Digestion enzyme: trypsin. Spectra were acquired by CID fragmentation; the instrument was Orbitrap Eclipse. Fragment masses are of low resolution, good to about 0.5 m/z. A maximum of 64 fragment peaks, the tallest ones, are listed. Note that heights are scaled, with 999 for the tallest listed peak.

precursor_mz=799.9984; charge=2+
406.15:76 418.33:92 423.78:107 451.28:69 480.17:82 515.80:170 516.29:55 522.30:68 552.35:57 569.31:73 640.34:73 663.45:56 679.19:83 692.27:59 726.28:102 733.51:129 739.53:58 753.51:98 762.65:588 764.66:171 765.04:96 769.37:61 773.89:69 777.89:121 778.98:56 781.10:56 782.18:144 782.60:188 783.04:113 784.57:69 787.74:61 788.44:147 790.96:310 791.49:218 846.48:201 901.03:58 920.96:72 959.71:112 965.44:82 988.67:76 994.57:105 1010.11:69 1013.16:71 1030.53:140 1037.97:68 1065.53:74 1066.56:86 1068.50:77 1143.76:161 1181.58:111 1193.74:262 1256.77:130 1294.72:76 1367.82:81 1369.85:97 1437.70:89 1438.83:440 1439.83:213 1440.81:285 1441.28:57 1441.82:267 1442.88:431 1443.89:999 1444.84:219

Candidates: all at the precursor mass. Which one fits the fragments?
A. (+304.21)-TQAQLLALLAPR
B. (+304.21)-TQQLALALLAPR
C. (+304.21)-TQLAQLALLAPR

The answer is A. Looking at matched b and y ions, we get 13 for A, 11 for B and 11 for C.

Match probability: 0.99
Fragment ions: 406.15 is b1; 516.29 is b2-H2O; 552.35 is y5-NH3; 569.31 is y5; 640.34 is y6; 733.51 is b4; 753.51 is y7; 790.96 is p-H2O 2+; 846.48 is b5; 959.71 is b6; 994.57 is y9; 1030.53 is b7; 1143.76 is b8; 1193.74 is y11; 1256.77 is b9